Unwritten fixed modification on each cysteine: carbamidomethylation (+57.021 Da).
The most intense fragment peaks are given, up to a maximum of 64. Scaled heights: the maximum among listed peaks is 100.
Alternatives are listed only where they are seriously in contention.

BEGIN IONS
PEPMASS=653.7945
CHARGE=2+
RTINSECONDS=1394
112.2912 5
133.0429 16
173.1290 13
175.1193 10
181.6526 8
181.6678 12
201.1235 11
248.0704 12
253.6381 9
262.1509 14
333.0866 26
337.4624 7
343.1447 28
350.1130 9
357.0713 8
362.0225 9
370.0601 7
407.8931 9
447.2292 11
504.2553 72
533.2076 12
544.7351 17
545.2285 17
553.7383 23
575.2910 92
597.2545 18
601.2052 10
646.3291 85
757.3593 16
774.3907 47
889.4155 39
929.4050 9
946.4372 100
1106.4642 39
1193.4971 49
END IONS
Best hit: ISCGDQAAGNASR
Estimated probability: 99%
Runners-up: n/a
Modified residues: only the fixed ones
Chemical formula: C49H83N19O21S
Calculated monoisotopic mass: 1305.5732 Da
Explained intensity: 89%
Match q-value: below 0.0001
Source protein: Medium/long-chain-fatty-acid--[acyl-carrier-protein] ligase MbtM (mbtM, P9WQ41)
Stretches of unproven order: N10-A11
Peak assignments:
m/z 133.0429: imm(C(cam))
m/z 173.1290: a2
m/z 175.1193: y1
m/z 201.1235: b2
m/z 248.0704: internal SC
m/z 262.1509: y2
m/z 333.0866: internal CGD
m/z 343.1447: b3-18
m/z 447.2292: y4
m/z 504.2553: y5
m/z 533.2076: b5
m/z 544.7351: y11-18(2+)
m/z 545.2285: y11-17(2+)
m/z 553.7383: y11(2+)
m/z 575.2910: y6
m/z 597.2545: y12(2+)
m/z 646.3291: y7
m/z 757.3593: y8-17
m/z 774.3907: y8
m/z 889.4155: y9
m/z 929.4050: y10-17
m/z 946.4372: y10
m/z 1106.4642: y11
m/z 1193.4971: y12

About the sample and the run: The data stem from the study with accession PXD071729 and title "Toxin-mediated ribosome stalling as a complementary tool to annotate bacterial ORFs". The sample originates from Mycobacterium tuberculosis H37Rv. The digesting enzyme was trypsin. What were the spectra measured on? Orbitrap Eclipse.